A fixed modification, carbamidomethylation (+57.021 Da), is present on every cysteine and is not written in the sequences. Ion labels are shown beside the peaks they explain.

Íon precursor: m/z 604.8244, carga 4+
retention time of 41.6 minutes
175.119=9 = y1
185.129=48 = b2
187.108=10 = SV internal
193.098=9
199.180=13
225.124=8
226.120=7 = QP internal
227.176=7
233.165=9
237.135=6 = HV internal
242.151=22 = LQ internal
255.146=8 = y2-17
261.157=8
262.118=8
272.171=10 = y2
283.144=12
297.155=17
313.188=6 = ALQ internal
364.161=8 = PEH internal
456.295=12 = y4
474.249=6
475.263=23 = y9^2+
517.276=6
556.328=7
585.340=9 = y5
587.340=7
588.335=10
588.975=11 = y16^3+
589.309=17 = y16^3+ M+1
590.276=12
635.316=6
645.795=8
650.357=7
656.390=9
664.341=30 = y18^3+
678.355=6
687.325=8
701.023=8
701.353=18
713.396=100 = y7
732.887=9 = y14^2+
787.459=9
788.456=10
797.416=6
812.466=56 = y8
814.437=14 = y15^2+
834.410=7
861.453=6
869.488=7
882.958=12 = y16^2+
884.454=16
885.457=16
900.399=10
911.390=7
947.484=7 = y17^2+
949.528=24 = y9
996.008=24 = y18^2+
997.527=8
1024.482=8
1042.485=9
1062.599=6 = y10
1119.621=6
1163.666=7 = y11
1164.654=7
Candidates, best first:
1) LALQPEHYDSVTLHVGAELAPR | 99%
Formula: C108H170N30O33
Calculated monoisotopic mass: 2415.2547 Da
Mass error: +5.7 ppm
Explained intensity: 59%
Cleavages seen: 15 of 21
Source protein: Endoribonuclease YbeY (ybeY, A0A2S8IR62)
Residues: 77-98
Measured neutral mass: 2415.268 Da

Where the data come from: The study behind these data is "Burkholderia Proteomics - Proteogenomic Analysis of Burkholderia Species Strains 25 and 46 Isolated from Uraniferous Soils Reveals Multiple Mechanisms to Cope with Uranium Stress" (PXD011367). Sample from Burkholderia sp. H5.7(2011). Sample conditions: strain: SRS-46; genome: SAMN08567954; material: cells; treatment: untreated (no uranium); dose: 0 µM uranium; time: 1 day; medium: 4 M medium with 0.04% yeast extract. Proteolytic enzyme: trypsin. Instrument of acquisition: Q Exactive.